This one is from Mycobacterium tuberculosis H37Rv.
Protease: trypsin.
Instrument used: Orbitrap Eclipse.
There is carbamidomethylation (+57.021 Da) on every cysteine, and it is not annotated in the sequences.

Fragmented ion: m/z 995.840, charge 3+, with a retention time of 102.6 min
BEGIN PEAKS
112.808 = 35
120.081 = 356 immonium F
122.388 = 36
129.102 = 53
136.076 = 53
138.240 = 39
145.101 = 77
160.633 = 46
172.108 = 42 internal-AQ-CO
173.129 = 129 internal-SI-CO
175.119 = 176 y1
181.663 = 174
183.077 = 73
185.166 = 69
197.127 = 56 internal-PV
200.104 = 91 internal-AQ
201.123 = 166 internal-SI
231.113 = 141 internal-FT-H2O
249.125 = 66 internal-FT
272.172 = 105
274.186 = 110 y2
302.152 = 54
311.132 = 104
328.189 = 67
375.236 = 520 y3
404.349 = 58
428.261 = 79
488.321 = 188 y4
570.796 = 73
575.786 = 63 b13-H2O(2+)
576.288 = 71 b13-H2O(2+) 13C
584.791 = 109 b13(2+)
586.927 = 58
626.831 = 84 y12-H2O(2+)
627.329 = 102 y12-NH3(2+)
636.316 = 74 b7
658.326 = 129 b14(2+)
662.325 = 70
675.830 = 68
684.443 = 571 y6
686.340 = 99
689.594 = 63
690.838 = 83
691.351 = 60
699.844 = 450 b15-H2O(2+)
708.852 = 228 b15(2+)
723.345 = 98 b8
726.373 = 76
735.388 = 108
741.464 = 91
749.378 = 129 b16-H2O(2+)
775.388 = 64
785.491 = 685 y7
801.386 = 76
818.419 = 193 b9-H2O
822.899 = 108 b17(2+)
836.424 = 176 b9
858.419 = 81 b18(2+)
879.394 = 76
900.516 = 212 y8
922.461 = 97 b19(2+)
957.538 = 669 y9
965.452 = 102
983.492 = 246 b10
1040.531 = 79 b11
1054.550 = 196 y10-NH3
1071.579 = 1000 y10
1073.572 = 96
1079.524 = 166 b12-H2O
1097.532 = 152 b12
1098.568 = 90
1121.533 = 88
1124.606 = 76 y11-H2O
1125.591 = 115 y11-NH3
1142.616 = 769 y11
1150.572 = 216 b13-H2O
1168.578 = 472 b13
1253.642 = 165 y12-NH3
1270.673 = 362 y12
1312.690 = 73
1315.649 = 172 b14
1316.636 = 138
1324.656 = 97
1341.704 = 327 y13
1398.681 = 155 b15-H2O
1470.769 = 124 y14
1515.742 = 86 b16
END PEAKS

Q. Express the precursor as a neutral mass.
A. 2984.498 Da [(m/z − 1.00728) × 3].

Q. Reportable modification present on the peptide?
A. No, none to report.

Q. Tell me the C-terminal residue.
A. That is arginine (R).

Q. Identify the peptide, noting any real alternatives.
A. EGGVGVHSIFGGAFTVEAQANGDTPVITVR (confidence 99%)

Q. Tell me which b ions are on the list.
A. b7, b8, b9, b10, b11, b12, b13, b14, b15, b16, b17, b18 and b19.

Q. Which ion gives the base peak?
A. m/z 1071.579 = y10; the last 10 residues (NGDTPVITVR), charge 1+.